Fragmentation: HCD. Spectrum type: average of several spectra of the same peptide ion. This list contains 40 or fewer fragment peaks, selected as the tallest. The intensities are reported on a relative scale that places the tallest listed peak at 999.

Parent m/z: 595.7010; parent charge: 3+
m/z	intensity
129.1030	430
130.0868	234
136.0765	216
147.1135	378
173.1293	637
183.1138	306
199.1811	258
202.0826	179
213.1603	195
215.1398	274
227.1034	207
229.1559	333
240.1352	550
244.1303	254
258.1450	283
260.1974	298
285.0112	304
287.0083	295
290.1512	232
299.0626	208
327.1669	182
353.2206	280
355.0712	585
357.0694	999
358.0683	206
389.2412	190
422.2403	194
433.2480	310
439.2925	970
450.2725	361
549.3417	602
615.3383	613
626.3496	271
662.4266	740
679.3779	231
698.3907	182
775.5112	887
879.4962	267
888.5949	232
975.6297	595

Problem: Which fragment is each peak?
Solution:
y1-H2O 129.1030
y1-NH3 130.0868
y1 147.1135
a2 173.1293
b2-H2O 183.1138
int LV 213.1603
b3-H2O 240.1352
int SGV 244.1303
b3 258.1450
y2 260.1974
int VW[Trp->Kynurenin] 290.1512
int PAAI 353.2206
y3-NH3 433.2480
y3 450.2725
y4 549.3417
b7 626.3496
y5 662.4266
b8-H2O 679.3779
y6 775.5112
b10-H2O 879.4962
y7 888.5949
y8 975.6297

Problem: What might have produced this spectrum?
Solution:
1. ISGVTPAAISILLVW[Trp->Kynurenin]LK	99%

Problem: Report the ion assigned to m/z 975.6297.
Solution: m/z 975.6297 is identified as y8, representing the last 8 residues (SILLVWLK), charge 1+.

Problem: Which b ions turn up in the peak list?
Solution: b3 and b7.

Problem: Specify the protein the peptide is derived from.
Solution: tRNA uridine 5-carboxymethylaminomethyl modification enzyme MnmG (mnmG, P0A6U3), residues 604 to 620.

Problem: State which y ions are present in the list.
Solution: y1, y2, y3, y4, y5, y6, y7 and y8.